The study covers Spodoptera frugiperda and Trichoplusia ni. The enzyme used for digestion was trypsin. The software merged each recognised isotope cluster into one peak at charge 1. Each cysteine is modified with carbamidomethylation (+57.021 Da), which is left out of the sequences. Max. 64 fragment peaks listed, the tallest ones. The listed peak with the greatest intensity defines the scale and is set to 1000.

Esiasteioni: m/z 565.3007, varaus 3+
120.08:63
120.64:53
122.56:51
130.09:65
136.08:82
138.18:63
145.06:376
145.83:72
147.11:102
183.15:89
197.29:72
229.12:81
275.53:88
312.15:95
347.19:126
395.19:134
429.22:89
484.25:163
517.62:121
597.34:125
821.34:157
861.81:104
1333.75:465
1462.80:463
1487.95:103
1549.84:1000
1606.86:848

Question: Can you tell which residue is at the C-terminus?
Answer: Residue: lysine (K).

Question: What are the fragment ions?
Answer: 147.11 y(1), 347.19 y(3), 484.25 y(4), 597.34 y(5), 1333.75 y(11), 1462.80 y(12), 1549.84 y(13), 1606.86 y(14), 145.06 b(2), 130.09 y(1)-NH3

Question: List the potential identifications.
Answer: SGSEIRPEQLIHAEK
Conf.: near certain

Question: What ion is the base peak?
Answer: The peak at m/z 1549.84 comes from y(13), that is, the last 13 residues (SEIRPEQLIHAEK), charge 1+.

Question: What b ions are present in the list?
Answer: b2.

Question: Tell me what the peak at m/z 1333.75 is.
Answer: What appears at m/z 1333.75 is y(11), namely the last 11 residues (IRPEQLIHAEK), charge 1+.